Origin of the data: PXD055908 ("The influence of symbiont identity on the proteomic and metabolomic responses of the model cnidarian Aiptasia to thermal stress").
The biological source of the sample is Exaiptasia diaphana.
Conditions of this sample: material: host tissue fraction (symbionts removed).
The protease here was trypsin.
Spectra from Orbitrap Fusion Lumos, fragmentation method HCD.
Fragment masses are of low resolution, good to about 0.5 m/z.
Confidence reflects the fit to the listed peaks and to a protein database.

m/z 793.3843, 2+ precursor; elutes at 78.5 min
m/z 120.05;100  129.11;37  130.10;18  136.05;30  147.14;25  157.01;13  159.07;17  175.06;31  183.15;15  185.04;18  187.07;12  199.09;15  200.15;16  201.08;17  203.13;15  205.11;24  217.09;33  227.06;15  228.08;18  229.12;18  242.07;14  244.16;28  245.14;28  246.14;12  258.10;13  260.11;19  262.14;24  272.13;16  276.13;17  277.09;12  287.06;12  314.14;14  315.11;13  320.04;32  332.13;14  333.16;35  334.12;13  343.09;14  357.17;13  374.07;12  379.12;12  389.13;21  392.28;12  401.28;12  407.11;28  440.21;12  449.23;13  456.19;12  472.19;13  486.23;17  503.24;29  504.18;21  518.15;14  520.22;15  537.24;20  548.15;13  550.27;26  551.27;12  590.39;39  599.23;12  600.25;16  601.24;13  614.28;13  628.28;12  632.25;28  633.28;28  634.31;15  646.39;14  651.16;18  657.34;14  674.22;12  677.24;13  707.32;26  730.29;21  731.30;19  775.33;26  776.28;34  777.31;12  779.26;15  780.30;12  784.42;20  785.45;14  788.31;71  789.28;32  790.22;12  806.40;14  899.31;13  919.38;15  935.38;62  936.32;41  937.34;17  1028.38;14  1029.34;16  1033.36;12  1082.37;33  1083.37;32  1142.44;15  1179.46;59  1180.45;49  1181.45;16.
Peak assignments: 147.14 y1 +K, 262.14 y2 +D, 333.16 y3 +A, 503.24 y5 +GI, 632.25 y6 +E, 731.30 y7 +V, 788.31 y8 +G, 935.38 y9 +F, 1082.37 y10 +F, 1179.46 y11 +P, 590.39 y11^2, 205.11 b2 +FG, 320.04 b3 +D, 407.11 b4 +S, 651.16 b6 +PF, 129.11 y1-H2O, 187.07 b2-H2O, 389.13 b4-H2O, 379.12 a4, 784.42 precursor-H2O^2, 789.28 y8+i, 936.32 y9+i, 1180.45 y11+i
Best match: FGDSPFFGVEGIADK, very strong
Modified residues: none | Elemental formula: C74H104N16O23 | Calculated monoisotopic mass: 1584.7460 Da | Explained intensity: 35% | Bonds covered: 12 of 14 | Source protein: MOSC domain-containing protein (A0A913WW23) | Protein positions: 296-310 | Measured neutral mass: 1584.754 Da